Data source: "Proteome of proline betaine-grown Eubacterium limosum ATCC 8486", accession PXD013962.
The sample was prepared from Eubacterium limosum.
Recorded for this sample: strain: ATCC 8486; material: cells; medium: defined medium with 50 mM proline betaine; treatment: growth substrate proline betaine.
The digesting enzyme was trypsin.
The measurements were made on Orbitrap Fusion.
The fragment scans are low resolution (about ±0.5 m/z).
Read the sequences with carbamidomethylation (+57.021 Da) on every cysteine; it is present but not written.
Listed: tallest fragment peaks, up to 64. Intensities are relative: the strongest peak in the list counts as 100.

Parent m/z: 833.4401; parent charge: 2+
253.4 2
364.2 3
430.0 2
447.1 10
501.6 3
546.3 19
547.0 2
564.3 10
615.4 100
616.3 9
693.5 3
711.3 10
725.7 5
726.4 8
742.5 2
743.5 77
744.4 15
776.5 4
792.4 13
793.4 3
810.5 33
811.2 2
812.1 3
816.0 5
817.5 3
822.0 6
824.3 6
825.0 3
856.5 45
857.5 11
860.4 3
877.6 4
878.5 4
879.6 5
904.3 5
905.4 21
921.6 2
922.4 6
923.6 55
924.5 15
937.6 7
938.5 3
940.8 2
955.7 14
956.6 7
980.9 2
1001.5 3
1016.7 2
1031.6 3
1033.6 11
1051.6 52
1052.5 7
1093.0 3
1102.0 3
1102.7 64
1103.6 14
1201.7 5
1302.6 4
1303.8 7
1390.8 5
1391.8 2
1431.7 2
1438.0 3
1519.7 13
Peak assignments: 615.4 = y5; 743.5 = y6; 856.5 = y7; 955.7 = y8; 1102.7 = y9; 1201.7 = y10; 1431.7 = y12; 364.2 = b3; 564.3 = b5; 711.3 = b6; 810.5 = b7; 923.6 = b8; 1051.6 = b9; 1390.8 = b12; 1519.7 = b13; 726.4 = y6-NH3; 937.6 = y8-H2O; 447.1 = b4-H2O; 546.3 = b5-H2O; 693.5 = b6-H2O; 792.4 = b7-H2O; 905.4 = b8-H2O; 1033.6 = b9-H2O; 616.3 = y5 iso1; 744.4 = y6 iso1; 857.5 = y7 iso1; 924.5 = b8 iso1; 956.6 = y8 iso1; 1052.5 = b9 iso1; 1103.6 = y9 iso1; 1391.8 = b12 iso1
Potential peptides:
1. AYETVFVLQPELEK (0.99)
Mods: none; Chemical formula: C78H120N16O24; Calculated mass: 1664.8661 Da; Mass error: -0.3 ppm; Explained intensity: 85%; From protein: Small ribosomal subunit protein bS6 (rpsF, A0A0U2VS47); Taxon: Eubacterium limosum; Precursor neutral mass: 1664.866 Da